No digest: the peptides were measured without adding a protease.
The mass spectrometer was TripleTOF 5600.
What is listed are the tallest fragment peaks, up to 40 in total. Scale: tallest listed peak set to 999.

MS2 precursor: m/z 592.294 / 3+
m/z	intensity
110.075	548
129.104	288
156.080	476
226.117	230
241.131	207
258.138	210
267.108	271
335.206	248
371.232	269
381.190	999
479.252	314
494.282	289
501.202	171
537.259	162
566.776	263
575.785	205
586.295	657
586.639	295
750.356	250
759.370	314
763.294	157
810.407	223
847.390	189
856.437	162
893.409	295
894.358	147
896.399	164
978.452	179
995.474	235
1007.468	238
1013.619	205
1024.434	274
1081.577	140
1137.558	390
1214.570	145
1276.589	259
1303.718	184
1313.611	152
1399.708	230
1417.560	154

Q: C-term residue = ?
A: The residue is histidine (H).

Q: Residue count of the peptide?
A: 15 amino acid residues.

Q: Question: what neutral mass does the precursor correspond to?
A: A neutral mass of 1773.860 Da follows from (m/z − 1.00728) × 3.

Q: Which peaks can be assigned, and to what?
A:
156.080  y1
381.190  y3
494.282  y4
1276.589  y11
759.370  y13^2+
371.232  b3
575.785  b10^2+
810.407  b14^2+
267.108  y2-NH3
750.356  y13-H2O^2+
995.474  b9-H2O
566.776  b10-H2O^2+
586.295  precursor-H2O^3+
226.117  int PQ
479.252  int HMIP
110.075  imm(H)
586.639  precursor-H2O^3+ isotope

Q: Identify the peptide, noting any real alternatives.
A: EKLQNGDLDHMIPQH
Confidence: firm, 99%
Alternatives: none in contention